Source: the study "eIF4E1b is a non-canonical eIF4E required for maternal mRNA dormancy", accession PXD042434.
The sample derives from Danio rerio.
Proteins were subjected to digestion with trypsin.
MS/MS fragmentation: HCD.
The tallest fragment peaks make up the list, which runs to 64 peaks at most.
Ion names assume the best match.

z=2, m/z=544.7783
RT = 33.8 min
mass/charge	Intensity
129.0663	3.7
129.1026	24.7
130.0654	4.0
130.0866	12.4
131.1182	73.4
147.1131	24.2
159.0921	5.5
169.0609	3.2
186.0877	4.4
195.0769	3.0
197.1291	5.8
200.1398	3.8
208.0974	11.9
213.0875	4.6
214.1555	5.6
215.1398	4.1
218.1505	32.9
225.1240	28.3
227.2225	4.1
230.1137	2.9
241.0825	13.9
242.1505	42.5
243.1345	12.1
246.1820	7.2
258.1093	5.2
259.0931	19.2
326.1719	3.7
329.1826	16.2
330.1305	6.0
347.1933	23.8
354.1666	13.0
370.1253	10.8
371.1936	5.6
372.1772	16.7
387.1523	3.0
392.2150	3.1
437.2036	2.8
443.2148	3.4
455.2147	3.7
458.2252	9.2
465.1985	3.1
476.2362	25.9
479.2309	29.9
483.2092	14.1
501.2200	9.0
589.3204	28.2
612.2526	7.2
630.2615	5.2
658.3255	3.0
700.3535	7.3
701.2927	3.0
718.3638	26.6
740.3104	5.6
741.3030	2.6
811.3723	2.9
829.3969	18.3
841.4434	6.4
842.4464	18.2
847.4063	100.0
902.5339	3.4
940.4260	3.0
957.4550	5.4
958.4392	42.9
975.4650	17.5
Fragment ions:
129.1026  y1-H2O
130.0866  y1-NH3
147.1131  y1
200.1398  y2-H2O
214.1555  a2
215.1398  int EL-CO
218.1505  y2
225.1240  b2-NH3
230.1137  int QE-CO
241.0825  int EE-H2O
242.1505  b2
243.1345  int EL
258.1093  int QE
259.0931  int EE
329.1826  y3-H2O
330.1305  int EEA
347.1933  y3
354.1666  b3-NH3
371.1936  b3
372.1772  int EEL
387.1523  int QEE
443.2148  int LEEA
458.2252  y4-H2O
476.2362  y4
479.2309  y8-H2O^2
483.2092  b4-NH3
501.2200  int EELE
589.3204  y5
700.3535  y6-H2O
718.3638  y6
829.3969  y7-H2O
847.4063  y7
957.4550  y8-H2O
958.4392  y8-NH3
975.4650  y8
Putative IDs:
* LQEELEEAK	confident, 99%
PTMs: none | Chemical formula: C46H77N11O19 | Theoretical neutral mass: 1087.5397 Da | Error: +2.1 ppm | Bond coverage: 8 of 8